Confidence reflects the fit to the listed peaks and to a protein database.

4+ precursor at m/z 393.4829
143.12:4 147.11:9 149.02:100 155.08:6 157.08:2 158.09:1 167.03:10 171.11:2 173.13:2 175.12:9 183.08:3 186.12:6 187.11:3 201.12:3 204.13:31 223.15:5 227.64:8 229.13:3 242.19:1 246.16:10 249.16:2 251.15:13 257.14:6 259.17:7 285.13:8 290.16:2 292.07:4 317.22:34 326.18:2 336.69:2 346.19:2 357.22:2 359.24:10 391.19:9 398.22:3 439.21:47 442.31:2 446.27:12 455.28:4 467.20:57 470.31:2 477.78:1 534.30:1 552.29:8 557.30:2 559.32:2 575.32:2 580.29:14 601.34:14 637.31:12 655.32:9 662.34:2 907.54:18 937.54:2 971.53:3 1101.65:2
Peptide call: RVTIMP(ox)K(me)DIQLAR
Posterior probability: 20%
Could also be: RVTIM(ox)PK(me)DIQLAR (confidence 20%); something else (confidence 60%)
The site of the modification is ambiguous.
Neutral mass: 1569.902 Da
Peak assignments (best match):
175.12: y1
246.16: y2
359.24: y3
357.22: b3
470.31: b4
601.34: b5
971.53: b8
158.09: y1-NH3
229.13: y2-NH3
534.30: b9-NH3++
442.31: a4

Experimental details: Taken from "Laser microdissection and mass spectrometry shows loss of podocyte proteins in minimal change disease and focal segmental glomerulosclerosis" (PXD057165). Sample from Homo sapiens. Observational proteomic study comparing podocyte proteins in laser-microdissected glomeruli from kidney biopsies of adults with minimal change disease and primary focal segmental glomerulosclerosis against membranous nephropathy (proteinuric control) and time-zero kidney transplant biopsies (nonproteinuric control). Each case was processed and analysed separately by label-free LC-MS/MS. Conditions of this sample: material: kidney glomeruli (laser-microdissected, FFPE biopsy); clinical group: membranous nephropathy. The peptides result from digestion with trypsin. Recorded on Q Exactive.